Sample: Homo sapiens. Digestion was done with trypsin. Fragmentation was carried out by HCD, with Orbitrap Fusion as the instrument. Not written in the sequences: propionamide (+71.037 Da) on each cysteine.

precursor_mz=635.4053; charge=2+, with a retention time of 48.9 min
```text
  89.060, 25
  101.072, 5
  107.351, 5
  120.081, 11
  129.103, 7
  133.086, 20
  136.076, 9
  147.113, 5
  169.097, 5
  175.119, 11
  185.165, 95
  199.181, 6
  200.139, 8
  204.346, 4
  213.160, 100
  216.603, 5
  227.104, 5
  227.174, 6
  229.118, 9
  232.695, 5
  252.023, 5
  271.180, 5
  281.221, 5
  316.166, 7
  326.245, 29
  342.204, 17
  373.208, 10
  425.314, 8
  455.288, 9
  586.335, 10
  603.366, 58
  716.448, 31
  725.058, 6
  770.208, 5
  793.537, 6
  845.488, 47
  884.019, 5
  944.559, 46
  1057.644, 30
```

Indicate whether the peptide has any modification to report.
Modifications to report: none.

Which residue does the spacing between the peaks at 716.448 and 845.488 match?
The gap amounts to 129.040; the matching residue is glutamate (E) at residue mass 129.043.

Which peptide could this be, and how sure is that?
VLLVELPAFLR, probability 99%

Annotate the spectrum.
120.081: imm F; 169.097: PA internal; 175.119: y1; 185.165: a2; 199.181: LL-CO internal; 213.160: b2; 227.174: LL internal; 229.118: VE internal; 271.180: y2-NH3; 316.166: PAF internal; 326.245: b3; 342.204: LVE internal; 425.314: b4; 455.288: LLVE internal; 586.335: y5-NH3; 603.366: y5; 716.448: y6; 845.488: y7; 944.559: y8; 1057.644: y9

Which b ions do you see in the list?
b2, b3 and b4.

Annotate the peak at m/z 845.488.
m/z 845.488 is assigned as y7, that is, the last 7 residues (ELPAFLR), charge 1+.

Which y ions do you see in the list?
y1, y5, y6, y7, y8 and y9.